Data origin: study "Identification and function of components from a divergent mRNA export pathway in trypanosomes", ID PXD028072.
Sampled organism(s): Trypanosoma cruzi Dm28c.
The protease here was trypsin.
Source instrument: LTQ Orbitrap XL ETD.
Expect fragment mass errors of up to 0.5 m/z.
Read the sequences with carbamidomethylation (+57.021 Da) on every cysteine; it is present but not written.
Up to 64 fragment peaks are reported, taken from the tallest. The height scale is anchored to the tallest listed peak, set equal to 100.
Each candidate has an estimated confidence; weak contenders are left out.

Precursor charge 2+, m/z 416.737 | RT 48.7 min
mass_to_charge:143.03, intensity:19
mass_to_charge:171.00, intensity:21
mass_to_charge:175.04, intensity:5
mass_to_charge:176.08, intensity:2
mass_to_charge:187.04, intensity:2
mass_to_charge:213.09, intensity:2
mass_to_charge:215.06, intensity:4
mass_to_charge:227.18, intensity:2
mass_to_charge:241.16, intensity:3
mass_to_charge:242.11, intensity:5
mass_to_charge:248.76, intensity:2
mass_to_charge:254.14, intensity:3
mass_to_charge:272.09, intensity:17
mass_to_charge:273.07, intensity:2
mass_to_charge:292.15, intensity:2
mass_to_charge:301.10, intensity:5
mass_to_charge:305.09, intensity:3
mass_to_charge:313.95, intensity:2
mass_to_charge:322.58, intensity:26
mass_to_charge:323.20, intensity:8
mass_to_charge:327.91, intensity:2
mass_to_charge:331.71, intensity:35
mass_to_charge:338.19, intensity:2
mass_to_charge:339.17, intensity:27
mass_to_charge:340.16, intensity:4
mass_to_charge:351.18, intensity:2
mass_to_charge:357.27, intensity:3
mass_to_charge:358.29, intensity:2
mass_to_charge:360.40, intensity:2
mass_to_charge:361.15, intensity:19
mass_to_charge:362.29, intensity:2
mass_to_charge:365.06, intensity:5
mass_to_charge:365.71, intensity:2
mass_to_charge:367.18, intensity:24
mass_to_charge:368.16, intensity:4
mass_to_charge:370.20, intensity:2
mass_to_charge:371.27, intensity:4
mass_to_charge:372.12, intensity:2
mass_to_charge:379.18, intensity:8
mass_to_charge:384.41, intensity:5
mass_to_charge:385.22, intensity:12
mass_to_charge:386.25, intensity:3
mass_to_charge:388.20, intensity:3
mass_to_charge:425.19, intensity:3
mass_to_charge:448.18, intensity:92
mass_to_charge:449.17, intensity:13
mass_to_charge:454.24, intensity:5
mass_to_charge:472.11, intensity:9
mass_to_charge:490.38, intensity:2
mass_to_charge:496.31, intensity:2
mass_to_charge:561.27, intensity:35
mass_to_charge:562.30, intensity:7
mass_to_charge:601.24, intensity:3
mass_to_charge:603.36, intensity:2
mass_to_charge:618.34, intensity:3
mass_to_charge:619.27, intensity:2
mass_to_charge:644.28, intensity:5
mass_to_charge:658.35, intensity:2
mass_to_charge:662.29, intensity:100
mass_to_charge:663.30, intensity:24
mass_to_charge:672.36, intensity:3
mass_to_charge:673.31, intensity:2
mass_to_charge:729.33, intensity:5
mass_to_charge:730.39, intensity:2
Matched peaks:
- 143.03: a2
- 171.00: b2
- 175.04: y1
- 254.14: b3-H2O
- 272.09: b3
- 322.58: y5-H2O 2+
- 331.71: y5 2+
- 361.15: y2
- 362.29: y2 isotope
- 367.18: b4-H2O
- 368.16: b4-H2O isotope
- 385.22: b4
- 386.25: b4 isotope
- 388.20: y6 2+
- 448.18: y3
- 449.17: y3 isotope
- 454.24: b5-H2O
- 472.11: b5
- 561.27: y4
- 562.30: y4 isotope
- 644.28: y5-H2O
- 662.29: y5
- 663.30: y5 isotope
What it could be: {"GITLSWR": 0.99}
Calculated mass: 831.4603 Da | Intensity explained: 77% | Bonds covered: 6 of 6 | Protein match: Importin N-terminal domain-containing protein (TCDM_07317, V5BAA2) | Position in protein: 516-522